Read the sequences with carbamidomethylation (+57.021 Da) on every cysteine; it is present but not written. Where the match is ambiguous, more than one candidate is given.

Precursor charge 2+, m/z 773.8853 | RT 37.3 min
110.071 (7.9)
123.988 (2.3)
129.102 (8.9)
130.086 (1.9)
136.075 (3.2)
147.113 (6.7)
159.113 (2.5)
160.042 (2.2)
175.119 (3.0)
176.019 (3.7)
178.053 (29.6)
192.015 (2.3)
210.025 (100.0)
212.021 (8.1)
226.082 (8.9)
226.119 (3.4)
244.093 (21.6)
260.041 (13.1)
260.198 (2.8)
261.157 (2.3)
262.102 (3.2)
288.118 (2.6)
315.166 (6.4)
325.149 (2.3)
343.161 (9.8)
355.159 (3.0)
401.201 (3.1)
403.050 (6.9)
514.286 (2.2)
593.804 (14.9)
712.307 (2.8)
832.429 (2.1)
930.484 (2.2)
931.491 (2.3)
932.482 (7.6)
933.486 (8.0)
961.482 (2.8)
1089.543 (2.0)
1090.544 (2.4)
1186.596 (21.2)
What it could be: {"SSSVPQEEVETINK": 0.99}
Modifications: none
Formula: C64H107N17O27
Theoretical neutral mass: 1545.7522 Da
Precursor mass error: +2.5 ppm
Share of listed intensity explained: 30%
Bond coverage: 7 of 13
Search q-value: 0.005
Peptide ends: one end was not made by the enzyme
Order not shown by the fragments: E8-I12
Labelled peaks: 129.102 is y1-18, 130.086 is y1-17, 147.113 is y1, 244.093 is b3-18, 261.157 is y2, 262.102 is b3, 343.161 is b4-18, 355.159 is internal PQE, 593.804 is y10^2, 832.429 is y7, 961.482 is y8, 1089.543 is y9, 1090.544 is y9 13C, 1186.596 is y10

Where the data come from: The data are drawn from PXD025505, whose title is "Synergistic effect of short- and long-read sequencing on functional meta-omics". The sample: organism: human gut metagenome; material: feces; clinical group: healthy; extract: protein fraction from sequential DNA/RNA/protein extraction, in-gel tryptic digest. The protein sample was treated with trypsin for digestion. MS instrument: Q Exactive HF.